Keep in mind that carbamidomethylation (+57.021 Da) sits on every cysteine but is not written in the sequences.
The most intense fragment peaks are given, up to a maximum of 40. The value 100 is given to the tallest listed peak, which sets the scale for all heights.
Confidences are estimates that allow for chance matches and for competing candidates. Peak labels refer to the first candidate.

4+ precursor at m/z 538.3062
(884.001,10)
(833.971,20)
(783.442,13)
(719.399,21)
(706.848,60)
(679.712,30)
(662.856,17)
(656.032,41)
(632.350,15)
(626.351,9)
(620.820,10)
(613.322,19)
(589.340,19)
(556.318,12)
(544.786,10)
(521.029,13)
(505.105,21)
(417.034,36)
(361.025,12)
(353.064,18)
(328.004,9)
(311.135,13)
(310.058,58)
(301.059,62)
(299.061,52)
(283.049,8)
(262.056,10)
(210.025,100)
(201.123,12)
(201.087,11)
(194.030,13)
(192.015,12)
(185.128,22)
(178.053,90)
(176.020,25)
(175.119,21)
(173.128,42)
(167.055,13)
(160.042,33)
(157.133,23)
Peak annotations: 157.13 -> a2, 175.12 -> y1, 185.13 -> b2, 544.79 -> y10++, 556.32 -> y15+++, 589.34 -> y16+++, 613.32 -> y11++, 632.35 -> y17+++, 656.03 -> y18+++, 662.86 -> y12++, 679.71 -> y19+++, 719.40 -> y13++, 783.44 -> y14++, 833.97 -> y15++
Call: LAAEVTKLVHGREGLDSAKR - almost certain
Theoretical neutral mass: 2149.1967 Da | Error: -0.5 ppm | Matched intensity: 27% | Bond coverage: 11 of 19 | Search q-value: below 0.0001 | Organism: Homo sapiens | Order taken from the database: G11-K19

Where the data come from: Species listed for the study: Homo sapiens and Mus musculus. Enzyme: trypsin. Analysis was carried out on Q Exactive.